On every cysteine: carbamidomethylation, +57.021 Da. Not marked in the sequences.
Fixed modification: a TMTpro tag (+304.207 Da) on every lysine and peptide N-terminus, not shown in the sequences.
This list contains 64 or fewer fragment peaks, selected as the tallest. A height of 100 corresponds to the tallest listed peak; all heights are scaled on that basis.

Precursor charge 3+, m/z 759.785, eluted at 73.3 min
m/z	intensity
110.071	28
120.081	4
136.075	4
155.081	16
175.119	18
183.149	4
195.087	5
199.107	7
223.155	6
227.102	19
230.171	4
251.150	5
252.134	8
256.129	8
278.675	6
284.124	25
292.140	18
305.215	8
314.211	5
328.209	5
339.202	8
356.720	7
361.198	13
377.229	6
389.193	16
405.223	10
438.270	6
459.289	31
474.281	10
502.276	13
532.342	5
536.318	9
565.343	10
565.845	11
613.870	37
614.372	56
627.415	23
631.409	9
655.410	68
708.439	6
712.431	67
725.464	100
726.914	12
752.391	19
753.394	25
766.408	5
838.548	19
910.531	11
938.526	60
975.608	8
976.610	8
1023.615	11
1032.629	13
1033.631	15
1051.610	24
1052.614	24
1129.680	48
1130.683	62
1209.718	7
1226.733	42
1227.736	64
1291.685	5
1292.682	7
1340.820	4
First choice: PGPVGPELPPGHIPIQVIR
Confidence: very high, 99%
PTMs: only the fixed ones; Elemental formula: C100[13C]7H174N26[15N]2O26; Explained intensity: 76%; Source protein: BAG family molecular chaperone regulator 3 (BAG3, O95817); Location: 325-343
Assigned peaks:
imm H 110.071
GP internal 155.081
y(1) 175.119
GH internal 195.087
PE-28 internal 199.107
HI-28 internal 223.155
PE internal 227.102
HI internal 251.150
PPG internal 252.134
GPE internal 284.124
PGH internal 292.140
tag ion 305.215
PIQ internal 339.202
PPGH internal 389.193
PGHI internal 405.223
PIQV internal 438.270
b(2) 459.289
PPGHI internal 502.276
y(10)^2+ 565.343
y(10)^2+ iso1 565.845
y(11)^2+ 613.870
a(4) 627.415
b(4) 655.410
y(6)-17 708.439
b(5) 712.431
y(6) 725.464
y(7) 838.548
a(7) 910.531
b(7) 938.526
y(8) 975.608
y(8) iso1 976.610
a(8) 1023.615
y(9) 1032.629
y(9) iso1 1033.631
b(8) 1051.610
b(8) iso1 1052.614
y(10) 1129.680
y(10) iso1 1130.683
y(11)-17 1209.718
y(11) 1226.733

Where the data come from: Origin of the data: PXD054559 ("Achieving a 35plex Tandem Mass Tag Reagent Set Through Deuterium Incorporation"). Sample origin: Homo sapiens. The sample: material: cells. Peptides were produced with trypsin as the protease. Peptides were fragmented with HCD.